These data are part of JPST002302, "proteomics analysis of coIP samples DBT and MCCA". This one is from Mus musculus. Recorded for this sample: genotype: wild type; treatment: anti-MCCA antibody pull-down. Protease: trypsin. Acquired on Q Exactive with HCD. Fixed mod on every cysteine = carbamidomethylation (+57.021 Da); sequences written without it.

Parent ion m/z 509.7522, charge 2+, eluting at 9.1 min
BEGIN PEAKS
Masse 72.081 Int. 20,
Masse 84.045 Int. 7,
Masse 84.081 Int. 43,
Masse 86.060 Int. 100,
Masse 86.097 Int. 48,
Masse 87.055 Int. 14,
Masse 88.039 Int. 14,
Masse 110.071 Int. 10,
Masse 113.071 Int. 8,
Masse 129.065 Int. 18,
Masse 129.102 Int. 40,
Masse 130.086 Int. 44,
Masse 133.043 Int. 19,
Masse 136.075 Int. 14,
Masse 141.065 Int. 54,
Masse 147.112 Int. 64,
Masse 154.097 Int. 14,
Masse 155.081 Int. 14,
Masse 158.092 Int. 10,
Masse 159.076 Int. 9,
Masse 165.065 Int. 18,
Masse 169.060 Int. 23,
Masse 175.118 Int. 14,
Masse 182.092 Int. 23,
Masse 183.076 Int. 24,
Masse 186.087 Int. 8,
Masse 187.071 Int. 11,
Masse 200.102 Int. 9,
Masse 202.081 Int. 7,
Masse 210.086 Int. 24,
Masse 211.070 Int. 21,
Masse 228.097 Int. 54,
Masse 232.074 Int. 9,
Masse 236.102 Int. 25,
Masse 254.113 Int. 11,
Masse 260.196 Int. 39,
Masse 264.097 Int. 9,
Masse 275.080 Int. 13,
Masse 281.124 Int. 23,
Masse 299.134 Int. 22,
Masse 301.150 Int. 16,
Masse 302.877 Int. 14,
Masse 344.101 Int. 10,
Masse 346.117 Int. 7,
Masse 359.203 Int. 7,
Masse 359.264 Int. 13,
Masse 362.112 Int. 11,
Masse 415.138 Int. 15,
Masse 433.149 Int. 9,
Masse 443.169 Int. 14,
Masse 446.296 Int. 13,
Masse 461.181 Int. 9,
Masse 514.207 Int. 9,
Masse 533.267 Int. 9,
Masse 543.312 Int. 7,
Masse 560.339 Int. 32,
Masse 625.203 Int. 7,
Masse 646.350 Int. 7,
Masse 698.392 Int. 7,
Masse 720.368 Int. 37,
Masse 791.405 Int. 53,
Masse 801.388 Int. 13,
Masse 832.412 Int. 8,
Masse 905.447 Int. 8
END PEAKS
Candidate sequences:
1) (+42.01)-ANACNSVIK | 80%
Precursor neutral mass: 1017.490 Da
Peak identities:
a1	86.06
y1	147.11
b2	228.10
y7	791.41
Imm-L/I	86.10
y1-NH3	130.09
Imm-K-NH3	84.08
y1-H2O	129.10
y2	260.20
y6	720.37
y5	560.34
b2-H2O	210.09
b3-H2O	281.12
b3	299.13
b2-NH3	211.07
Imm-V	72.08
Imm-C(cam)	133.04
int(NSV)	301.15
Imm-N	87.06
y3	359.26
y4	446.30
int(CN)	275.08
int(CNS)	362.11
int(CNS-H2O)	344.10
int(NA-CO)	158.09
int(CNSV)	461.18
int(AC)	232.07
int(ACNS)	433.15
a2	200.10
y8	905.45
int(NA)	186.09
y5-NH3	543.31
int(NAC)	346.12
int(NS)	202.08